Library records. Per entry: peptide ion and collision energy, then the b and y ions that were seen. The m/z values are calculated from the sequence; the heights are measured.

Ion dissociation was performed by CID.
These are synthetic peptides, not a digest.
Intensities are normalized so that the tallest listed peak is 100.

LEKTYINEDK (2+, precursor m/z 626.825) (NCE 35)
243.13 : 8 b2
262.14 : 14 y2
371.23 : 9 b3
374.72 : 1 b6++
391.18 : 3 y3
472.28 : 17 b4
505.23 : 85 y4
553.77 : 2 b9++
570.28 : 9 y9++
618.31 : 95 y5
635.34 : 4 b5
748.42 : 13 b6
781.37 : 52 y6
862.47 : 3 b7
882.42 : 100 y7
991.51 : 17 b8
1010.52 : 33 y8
1106.54 : 13 b9
1139.56 : 2 y9

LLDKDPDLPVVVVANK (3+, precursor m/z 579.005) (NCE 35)
227.18 : 3 b2
261.16 : 2 y2
315.20 : 2 y6++
332.19 : 4 y3
399.21 : 1 b7++
413.26 : 100 y8++
431.26 : 10 y4
455.75 : 19 b8++
469.81 : 3 y9++
470.30 : 4 b4
504.27 : 22 b9++
527.32 : 2 y10++
530.33 : 18 y5
553.81 : 16 b10++
585.32 : 1 b5
603.34 : 24 b11++
629.40 : 24 y6
652.88 : 17 b12++
702.41 : 9 b13++
728.47 : 9 y7
737.93 : 7 b14++
754.92 : 26 y14++
794.95 : 1 b15++
797.40 : 8 b7
811.46 : 2 y15++
825.52 : 16 y8
910.49 : 39 b8
1106.61 : 2 b10

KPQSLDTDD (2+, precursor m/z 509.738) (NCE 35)
226.15 : 14 b2
249.07 : 35 y2
335.18 : 3 b6++
350.12 : 23 y3
354.21 : 22 b3
385.71 : 10 b7++
441.25 : 8 b4
443.22 : 100 b8++
465.15 : 22 y4
554.33 : 49 b5
578.23 : 5 y5
665.26 : 15 y6
669.36 : 56 b6
770.40 : 67 b7
793.32 : 14 y7
885.43 : 86 b8

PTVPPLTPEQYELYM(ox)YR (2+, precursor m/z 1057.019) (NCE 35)
605.37 : 1 b6
706.41 : 4 b7
908.43 : 100 y14++
957.97 : 7 y15++
1407.62 : 12 y10
1508.67 : 3 y11
1718.81 : 2 y13
1815.86 : 2 y14

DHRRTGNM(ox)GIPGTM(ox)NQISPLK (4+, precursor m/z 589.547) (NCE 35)
241.79 : 1 b6+++
260.20 : 2 y2
328.82 : 2 b8+++
343.22 : 3 y6++
347.83 : 2 b9+++
357.25 : 19 y3
385.52 : 5 b10+++
400.24 : 6 y7++
409.19 : 2 b3
417.87 : 2 b11+++
444.28 : 43 y4
470.56 : 3 b13+++
473.75 : 12 y8++
492.73 : 3 b8++
519.57 : 6 b14+++
521.24 : 8 b9++
524.28 : 4 y9++
552.79 : 13 y10++
557.37 : 100 y5
565.30 : 6 b4
577.78 : 80 b10++
600.27 : 46 b16+++
601.32 : 13 y11++
626.30 : 4 b11++
637.97 : 43 b17+++
654.81 : 15 b12++
657.86 : 2 y12++
666.98 : 38 b18+++
685.42 : 9 y6
686.37 : 7 y13++
699.33 : 3 b19+++
701.70 : 4 y19+++
705.34 : 19 b13++
723.36 : 2 b6
737.02 : 19 b20+++
747.38 : 1 y20+++
759.89 : 3 y14++
778.86 : 10 b14++
799.47 : 25 y7
835.88 : 7 b15++
845.42 : 2 y16++
899.91 : 6 b16++
946.50 : 2 y8
956.45 : 1 b17++
1048.49 : 3 b19++

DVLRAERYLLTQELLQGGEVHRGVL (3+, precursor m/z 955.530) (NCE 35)
420.74 : 7 b7++
444.29 : 11 y4
484.29 : 7 b4
502.27 : 4 b8++
555.32 : 4 b5
558.81 : 7 b9++
581.35 : 19 y5
582.83 : 7 y11++
615.35 : 7 b10++
665.88 : 7 b11++
680.42 : 37 y6
684.37 : 22 b6
729.91 : 19 b12++
794.43 : 78 b13++
809.46 : 7 y7
818.44 : 7 y15++
840.47 : 22 b7
850.97 : 30 b14++
866.48 : 22 y8
874.99 : 4 y16++
907.51 : 22 b15++
923.51 : 85 y9
931.53 : 7 y17++
971.54 : 30 b16++
1000.05 : 7 b17++
1028.56 : 15 b18++
1051.56 : 33 y10
1091.11 : 41 y19++
1093.08 : 100 b19++
1116.62 : 4 b9
1142.62 : 33 b20++
1155.63 : 7 y20++
1164.65 : 33 y11
1191.15 : 30 y21++
1211.15 : 30 b21++
1277.73 : 33 y12
1406.78 : 7 y13

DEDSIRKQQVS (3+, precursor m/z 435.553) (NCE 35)
245.08 : 10 b2
360.10 : 2 b3
373.22 : 1 y6++
473.28 : 11 y8++
530.79 : 100 y9++
550.77 : 1 b9++
595.31 : 1 y10++
600.30 : 8 b10++

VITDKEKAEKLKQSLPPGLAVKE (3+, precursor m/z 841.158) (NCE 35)
276.16 : 4 y2
375.22 : 2 y3
405.74 : 1 y8++
429.23 : 2 b4
446.26 : 2 y4
507.78 : 1 b9++
557.33 : 2 b5
571.82 : 2 b10++
616.37 : 2 y6
628.37 : 7 b11++
633.87 : 3 y12++
686.37 : 6 b6
690.42 : 2 y13++
692.41 : 13 b12++
713.42 : 5 y7
754.46 : 6 y14++
756.44 : 8 b13++
799.96 : 8 b14++
810.47 : 78 y8
814.47 : 4 b7
818.99 : 1 y15++
854.50 : 3 y16++
856.50 : 49 b15++
885.50 : 2 b8
905.03 : 8 b16++
918.55 : 8 y17++
923.56 : 6 y9
953.55 : 2 b17++
982.06 : 2 b18++
983.07 : 6 y18++
1010.59 : 12 y10
1014.55 : 8 b9
1038.61 : 14 b19++
1047.12 : 11 y19++
1074.13 : 40 b20++
1104.63 : 5 y20++
1123.66 : 100 b21++
1138.65 : 11 y11
1142.64 : 4 b10
1155.16 : 28 y21++
1187.71 : 2 b22++
1255.73 : 5 b11
1266.74 : 2 y12
1379.83 : 1 y13
1712.00 : 2 b15

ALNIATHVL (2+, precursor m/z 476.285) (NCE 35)
185.13 : 17 b2
231.17 : 12 y2
299.17 : 29 b3
361.20 : 6 b7++
368.23 : 18 y3
384.22 : 48 y7++
410.74 : 24 b8++
412.26 : 47 b4
440.77 : 3 y8++
469.28 : 29 y4
483.29 : 12 b5
540.31 : 100 y5
584.34 : 10 b6
653.40 : 26 y6
721.40 : 24 b7
767.44 : 62 y7
820.47 : 30 b8

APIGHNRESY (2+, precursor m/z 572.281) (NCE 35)
169.10 : 3 b2
182.08 : 3 y1
269.11 : 4 y2
282.18 : 5 b3
339.20 : 9 b4
373.71 : 3 b7++
398.16 : 3 y3
403.18 : 15 y6++
431.69 : 19 y7++
438.23 : 25 b8++
476.26 : 12 b5
481.74 : 48 b9++
488.24 : 30 y8++
536.76 : 100 y9++
554.26 : 18 y4
590.30 : 3 b6
668.30 : 29 y5
746.41 : 4 b7
805.36 : 25 y6
862.38 : 77 y7
875.45 : 3 b8
962.48 : 1 b9
975.46 : 23 y8

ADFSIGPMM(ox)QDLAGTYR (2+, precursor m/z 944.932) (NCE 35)
338.18 : 4 y2
421.17 : 2 b4
439.23 : 2 y3
496.25 : 14 y4
534.26 : 8 b5
535.75 : 2 y9++
567.29 : 11 y5
591.28 : 4 b6
649.80 : 5 y11++
678.31 : 23 y12++
680.37 : 8 y6
734.85 : 32 y13++
778.37 : 18 y14++
795.40 : 7 y7
819.37 : 2 b8
851.90 : 18 y15++
909.41 : 2 y16++
923.46 : 10 y8
966.41 : 2 b9
1070.49 : 6 y9
1094.46 : 3 b10
1201.53 : 1 y10
1209.49 : 4 b11
1298.59 : 41 y11
1322.58 : 4 b12
1355.61 : 100 y12
1393.61 : 9 b13
1450.63 : 1 b14
1468.69 : 4 y13
1551.68 : 3 b15
1714.75 : 4 b16

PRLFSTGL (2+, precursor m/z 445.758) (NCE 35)
132.10 : 11 y1
189.12 : 59 y2
254.16 : 19 b2
290.17 : 23 y3
351.70 : 5 b6++
367.25 : 12 b3
377.20 : 27 y4
380.21 : 30 b7++
397.23 : 1 y7++
514.31 : 78 b4
524.27 : 6 y5
601.35 : 50 b5
637.36 : 14 y6
702.39 : 100 b6
759.41 : 82 b7
793.46 : 2 y7

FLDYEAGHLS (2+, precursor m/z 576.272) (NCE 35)
219.13 : 2 y2
261.16 : 24 b2
356.19 : 4 y3
376.19 : 22 b3
413.21 : 16 y4
467.21 : 6 b8++
484.25 : 25 y5
502.74 : 2 y9++
523.75 : 16 b9++
539.25 : 7 b4
613.29 : 21 y6
668.29 : 12 b5
739.33 : 10 b6
776.36 : 26 y7
796.35 : 2 b7
891.38 : 100 y8
933.41 : 8 b8
1004.47 : 4 y9

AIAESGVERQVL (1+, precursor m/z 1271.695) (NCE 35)
515.33 : 26 y4
529.26 : 5 b6
628.33 : 3 b7
644.37 : 3 y5
743.44 : 2 y6
757.37 : 4 b8
800.46 : 7 y7
887.49 : 100 y8
913.47 : 36 b9
1016.54 : 4 y9
1041.53 : 18 b10
1087.57 : 5 y10
1140.60 : 30 b11
1200.66 : 2 y11